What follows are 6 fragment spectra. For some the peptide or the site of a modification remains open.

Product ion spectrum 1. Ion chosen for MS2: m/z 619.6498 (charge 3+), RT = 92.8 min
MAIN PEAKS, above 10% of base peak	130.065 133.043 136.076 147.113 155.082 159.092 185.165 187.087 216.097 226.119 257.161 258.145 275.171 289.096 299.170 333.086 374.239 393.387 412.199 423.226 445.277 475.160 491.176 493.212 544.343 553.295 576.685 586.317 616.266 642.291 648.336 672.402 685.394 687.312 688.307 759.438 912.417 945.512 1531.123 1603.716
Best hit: VLDC(+57.02)GAAPGAWSQVAVQK
Reliability: confident, 99%
Not ruled out: -
Chemical formula: C81H129N23O25S | Protein match: rRNA methyltransferase 2, mitochondrial (MRM2, Q9UI43) | Protein positions: 76-93
Peak assignments: 133.043 imm(C(cam)), 147.113 y1, 155.082 int(PG), 159.092 imm(W), 185.165 a2, 216.097 int(SQ), 226.119 int(APG), 257.161 y2-H2O, 258.145 y2-NH3, 275.171 y2, 289.096 int(C(+57.02)GA), 299.170 int(QVA), 333.086 int(DC(+57.02)G), 374.239 y3, 412.199 int(PGAW), 445.277 y4, 544.343 y5, 616.266 b6, 648.336 y13-NH3^2+, 672.402 y6, 687.312 b7, 759.438 y7, 912.417 b10, 945.512 y8

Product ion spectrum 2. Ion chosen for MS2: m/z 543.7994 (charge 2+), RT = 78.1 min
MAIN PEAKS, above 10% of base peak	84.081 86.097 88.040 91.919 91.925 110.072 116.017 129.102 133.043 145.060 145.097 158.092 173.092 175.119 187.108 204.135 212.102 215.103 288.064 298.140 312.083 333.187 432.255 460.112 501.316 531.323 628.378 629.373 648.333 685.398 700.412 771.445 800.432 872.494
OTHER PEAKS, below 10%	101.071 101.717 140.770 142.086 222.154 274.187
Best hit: DVTAAQNLVR
Reliability: confident, 99%
Not ruled out: -
Chemical formula: C45H79N15O16 | Protein match: Exophilin-5 (EXPH5, Q8NEV8) | Protein positions: 1718-1727
Peak assignments: 86.097 imm(L/I), 88.040 a1, 101.071 imm(Q), 145.097 int(TA-CO), 158.092 y1-NH3, 173.092 int(TA), 175.119 y1, 187.108 a2, 215.103 b2, 274.187 y2, 298.140 b3-H2O, 501.316 y4, 629.373 y5, 700.412 y6, 771.445 y7, 872.494 y8

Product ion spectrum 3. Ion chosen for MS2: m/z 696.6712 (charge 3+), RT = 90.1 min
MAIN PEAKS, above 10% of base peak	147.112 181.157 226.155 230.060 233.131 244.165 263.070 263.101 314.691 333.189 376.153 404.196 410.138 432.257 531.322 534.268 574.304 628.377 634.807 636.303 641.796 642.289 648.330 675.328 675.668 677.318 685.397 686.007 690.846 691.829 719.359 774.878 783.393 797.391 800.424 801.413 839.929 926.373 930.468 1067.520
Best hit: FDM(+15.99)IQGLAEHNELAVC(+57.02)PK
Reliability: confident, 99%
Not ruled out: -
Chemical formula: C90H142N24O29S2 | Protein match: Transforming growth factor beta-3 proprotein (TGFB3, P10600) | Protein positions: 108-125
Peak assignments: 147.112 y1, 226.155 y2-H2O, 244.165 y2, 263.070 int(DM(+15.99)), 263.101 b2, 376.153 int(DM(+15.99)I), 404.196 y3, 410.138 b3, 534.268 y9^2+, 574.304 y5, 675.328 precursor-CH4SO^3+, 675.668 precursor-CH4SO^3+ iso1, 690.846 y12^2+, 719.359 y13^2+, 774.878 y14-NH3^2+, 783.393 y14^2+, 839.929 y15^2+, 930.468 y8, 1067.520 y9

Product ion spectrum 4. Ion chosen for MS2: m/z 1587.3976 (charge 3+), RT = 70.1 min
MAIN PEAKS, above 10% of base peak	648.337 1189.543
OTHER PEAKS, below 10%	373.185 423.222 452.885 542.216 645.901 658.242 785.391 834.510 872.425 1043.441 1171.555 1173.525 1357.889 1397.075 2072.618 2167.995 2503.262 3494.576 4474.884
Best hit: unknown

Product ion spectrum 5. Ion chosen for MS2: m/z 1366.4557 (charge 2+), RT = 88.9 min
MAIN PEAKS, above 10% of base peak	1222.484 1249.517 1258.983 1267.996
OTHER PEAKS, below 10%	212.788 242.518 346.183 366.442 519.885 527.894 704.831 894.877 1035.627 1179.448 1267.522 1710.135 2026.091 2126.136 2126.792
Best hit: no peptide assigned

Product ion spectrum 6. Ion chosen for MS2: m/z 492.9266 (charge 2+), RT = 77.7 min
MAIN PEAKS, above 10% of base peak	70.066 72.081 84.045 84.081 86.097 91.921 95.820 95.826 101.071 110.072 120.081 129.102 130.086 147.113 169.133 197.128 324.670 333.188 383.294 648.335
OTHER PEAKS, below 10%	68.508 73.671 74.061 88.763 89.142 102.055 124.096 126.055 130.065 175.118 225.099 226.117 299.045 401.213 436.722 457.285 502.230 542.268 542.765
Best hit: not identified

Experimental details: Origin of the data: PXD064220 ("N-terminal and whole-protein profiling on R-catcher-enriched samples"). The sample is from Homo sapiens. Protease used: trypsin. Instrument: Q Exactive, HCD.